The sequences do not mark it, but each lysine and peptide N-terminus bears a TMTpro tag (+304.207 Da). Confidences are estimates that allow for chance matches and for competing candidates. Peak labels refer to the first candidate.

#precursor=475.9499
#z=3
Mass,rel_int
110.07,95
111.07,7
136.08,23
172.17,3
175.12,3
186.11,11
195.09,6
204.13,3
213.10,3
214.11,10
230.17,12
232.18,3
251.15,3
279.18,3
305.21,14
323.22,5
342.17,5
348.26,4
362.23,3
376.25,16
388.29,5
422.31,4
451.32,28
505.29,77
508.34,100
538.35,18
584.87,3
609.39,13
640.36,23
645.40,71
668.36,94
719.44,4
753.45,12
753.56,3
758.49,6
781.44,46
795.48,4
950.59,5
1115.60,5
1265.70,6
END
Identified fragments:
immonium H 110.07
immonium H iso1 111.07
immonium Y 136.08
internal HG 195.09
internal LH 251.15
intact tag 305.21
a1 348.26
b1 376.25
y1 451.32
b2 505.29
y2 508.34
a3 640.36
y3 645.40
b3 668.36
a4 753.45
y4 758.49
b4 781.44
Match: AEYLHGK
Match probability: 0.99
Formula: C53[13C]14H106N12[15N]4O17
Error: +0.4 ppm
Bond coverage: 6 of 6
Protein: Putative helicase MOV-10 (Mov10, P23249)
Location: 115-121
Protein's organism: Mus musculus
Order taken from the database: none

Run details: The sample is from Mus musculus. Experimental condition: strain: C57BL/6J; genotype: wild type; mixed in run: ages 6, 15, 24 and 30 months. The sample was digested using trypsin. The measurements were made on Orbitrap Fusion Lumos.